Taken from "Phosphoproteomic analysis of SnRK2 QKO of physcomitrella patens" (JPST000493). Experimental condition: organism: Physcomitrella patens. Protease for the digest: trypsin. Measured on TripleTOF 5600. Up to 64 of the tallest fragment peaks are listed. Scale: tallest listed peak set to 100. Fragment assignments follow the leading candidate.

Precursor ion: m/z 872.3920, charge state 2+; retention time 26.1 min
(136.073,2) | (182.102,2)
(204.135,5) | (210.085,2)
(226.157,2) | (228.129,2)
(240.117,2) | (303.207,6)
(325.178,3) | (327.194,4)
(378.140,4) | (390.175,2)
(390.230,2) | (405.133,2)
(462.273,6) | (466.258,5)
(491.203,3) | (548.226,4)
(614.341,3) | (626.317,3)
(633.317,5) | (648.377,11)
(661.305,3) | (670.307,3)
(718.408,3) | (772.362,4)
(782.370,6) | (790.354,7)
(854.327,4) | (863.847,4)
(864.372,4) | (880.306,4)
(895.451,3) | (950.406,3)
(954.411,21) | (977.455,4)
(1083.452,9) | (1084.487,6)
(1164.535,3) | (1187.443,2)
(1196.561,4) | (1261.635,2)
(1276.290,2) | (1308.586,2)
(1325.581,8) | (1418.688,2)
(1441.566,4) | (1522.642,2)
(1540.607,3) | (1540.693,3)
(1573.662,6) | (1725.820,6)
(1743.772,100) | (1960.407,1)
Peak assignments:
| m/z | ion |
|---|---|
| 136.073 | imm. Y |
| 204.135 | y(2) |
| 303.207 | y(3) |
| 466.258 | y(4) |
| 772.362 | b(7)-18 |
| 782.370 | y(7) |
| 790.354 | b(7) |
| 954.411 | y(9) |
| 1083.452 | y(10) |
| 1196.561 | y(11) |
| 1325.581 | y(12) |
| 1441.566 | b(13) |
| 1522.642 | b(14)-18 |
| 1573.662 | y(14) |
| 1743.772 | parent |
Candidate: GITM(ox)ELEGDSNDYVGK (firm)
Mods: oxidation on M4 | Precursor mass error: +1.5 ppm | Share of listed intensity explained: 60% | Cleavages seen: 9 of 15 | Neutral mass: 1742.769 Da | Residues the ladder does not order: G1-I2, T3-M4, G8-D9, S10-D12, G15-K16